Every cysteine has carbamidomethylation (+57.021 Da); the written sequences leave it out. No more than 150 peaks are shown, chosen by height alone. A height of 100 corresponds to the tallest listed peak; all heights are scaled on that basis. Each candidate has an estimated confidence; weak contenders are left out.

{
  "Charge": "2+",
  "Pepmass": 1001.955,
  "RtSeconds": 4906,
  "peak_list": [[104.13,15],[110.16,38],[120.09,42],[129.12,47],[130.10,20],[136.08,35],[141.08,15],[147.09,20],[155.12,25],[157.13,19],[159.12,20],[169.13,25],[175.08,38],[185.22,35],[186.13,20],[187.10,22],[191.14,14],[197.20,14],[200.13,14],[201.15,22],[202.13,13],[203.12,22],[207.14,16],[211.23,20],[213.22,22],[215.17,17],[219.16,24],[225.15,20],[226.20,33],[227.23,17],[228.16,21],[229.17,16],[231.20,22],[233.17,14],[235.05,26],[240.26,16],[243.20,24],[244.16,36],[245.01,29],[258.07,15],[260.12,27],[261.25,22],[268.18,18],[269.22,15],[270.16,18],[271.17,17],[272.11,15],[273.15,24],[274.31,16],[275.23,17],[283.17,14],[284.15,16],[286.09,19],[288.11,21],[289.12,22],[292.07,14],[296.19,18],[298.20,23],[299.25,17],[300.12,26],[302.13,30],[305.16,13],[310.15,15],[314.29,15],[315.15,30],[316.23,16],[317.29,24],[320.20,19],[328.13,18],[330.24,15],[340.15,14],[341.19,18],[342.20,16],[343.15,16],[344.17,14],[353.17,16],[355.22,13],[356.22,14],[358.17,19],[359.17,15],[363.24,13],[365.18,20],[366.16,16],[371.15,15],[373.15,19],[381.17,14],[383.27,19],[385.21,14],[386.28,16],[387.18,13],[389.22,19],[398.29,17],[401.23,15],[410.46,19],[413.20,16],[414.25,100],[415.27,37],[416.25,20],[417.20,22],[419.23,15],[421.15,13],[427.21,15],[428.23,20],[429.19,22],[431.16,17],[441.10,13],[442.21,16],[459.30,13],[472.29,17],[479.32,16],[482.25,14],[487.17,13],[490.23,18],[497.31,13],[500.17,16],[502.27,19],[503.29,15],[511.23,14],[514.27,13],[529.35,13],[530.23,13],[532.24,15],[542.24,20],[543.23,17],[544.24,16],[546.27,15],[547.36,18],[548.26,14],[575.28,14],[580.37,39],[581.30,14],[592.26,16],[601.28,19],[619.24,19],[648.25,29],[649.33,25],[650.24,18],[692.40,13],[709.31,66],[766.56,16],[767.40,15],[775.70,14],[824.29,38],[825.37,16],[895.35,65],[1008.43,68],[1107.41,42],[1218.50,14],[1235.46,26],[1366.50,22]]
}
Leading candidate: FATEGMMQVLADEYQNR
Reliability: 0.99
Chemical formula: C85H131N23O29S2
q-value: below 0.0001
Precursor neutral mass: 2001.895 Da
Peak labels:
imm M: 104.13
imm Y: 136.08
y1: 175.08
a2: 191.14
b2-H2O: 201.15
b2: 219.16
y2: 289.12
a3: 292.07
b3-H2O: 302.13
b3: 320.20
y3: 417.20
a4: 421.15
b4-H2O: 431.16
y4: 580.37
y4 iso1: 581.30
b6-H2O: 619.24
y5: 709.31
y6: 824.29
y6 iso1: 825.37
y7: 895.35
y8: 1008.43
y9: 1107.41
y10-NH3: 1218.50
y10: 1235.46

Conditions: Organism(s): Salmonella phage SPN3US. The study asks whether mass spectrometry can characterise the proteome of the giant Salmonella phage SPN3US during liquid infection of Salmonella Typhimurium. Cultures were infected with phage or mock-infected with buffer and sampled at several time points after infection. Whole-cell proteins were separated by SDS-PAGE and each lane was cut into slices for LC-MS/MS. Recorded for this sample: material: cells; medium: M9CA medium with glucose. Proteins were digested with trypsin. Spectrometer: Orbitrap Fusion Lumos. MS2 resolution: low (0.5 m/z tolerance).